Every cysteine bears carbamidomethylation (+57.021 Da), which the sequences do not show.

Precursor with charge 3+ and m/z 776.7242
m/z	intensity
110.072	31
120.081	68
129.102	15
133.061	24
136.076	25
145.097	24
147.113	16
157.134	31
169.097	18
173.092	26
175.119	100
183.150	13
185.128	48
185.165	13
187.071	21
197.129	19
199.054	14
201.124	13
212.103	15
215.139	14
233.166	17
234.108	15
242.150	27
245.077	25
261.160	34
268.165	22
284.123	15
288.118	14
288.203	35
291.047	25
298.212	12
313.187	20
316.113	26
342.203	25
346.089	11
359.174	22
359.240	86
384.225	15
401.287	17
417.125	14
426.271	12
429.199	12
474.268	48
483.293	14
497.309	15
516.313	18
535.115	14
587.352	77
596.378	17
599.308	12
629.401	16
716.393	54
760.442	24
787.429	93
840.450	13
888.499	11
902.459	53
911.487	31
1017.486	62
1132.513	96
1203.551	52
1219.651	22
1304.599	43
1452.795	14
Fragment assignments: y1 +R 175.119, y2 +L 288.203, y3 +A 359.240, y4 +D 474.268, y5 +L 587.352, y6 +E 716.393, y7 +A 787.429, y8 +D 902.459, y9 +D 1017.486, y10 +D 1132.513, y11 +A 1203.551, y12 +T 1304.599, b2 +LA 185.128, b3 +L 298.212, b4 +Q 426.271, b5 +A 497.309, b6 +V 596.378, b8 +DE 840.450, b9 +A 911.487, a2 157.134, int(TA-CO) 145.097, int(TA) 173.092, int(AD) 187.071, int(LT-H2O) 197.129, int(LT) 215.139, int(LQ) 242.150, int(DE) 245.077, int(TAD) 288.118, int(ALQ) 313.187, int(DEA) 316.113, int(DDD) 346.089, int(ALQA) 384.225, int(ADDD) 417.125, int(DEAL) 429.199
Leading candidate: LALQAVDEALTADDDAELDALR
Conf.: 99%
Modifications: none; Molecular formula: C98H162N26O39; Intensity explained: 67%; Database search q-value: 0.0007; Order taken from the database: L1-A2, D7-E8

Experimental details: Species listed for the study: Spodoptera frugiperda and Trichoplusia ni. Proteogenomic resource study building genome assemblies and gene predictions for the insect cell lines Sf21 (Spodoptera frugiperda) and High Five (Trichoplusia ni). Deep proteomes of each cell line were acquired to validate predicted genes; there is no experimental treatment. Sample conditions: strain: Sf21; material: cells; extract: tryptic peptides, high pH reversed-phase prefractionated; method: MaxQuant Andromeda peak list, HCD FTMS. Protein cleavage by trypsin. Fragments with a clear isotope pattern were recalculated as singly charged ions.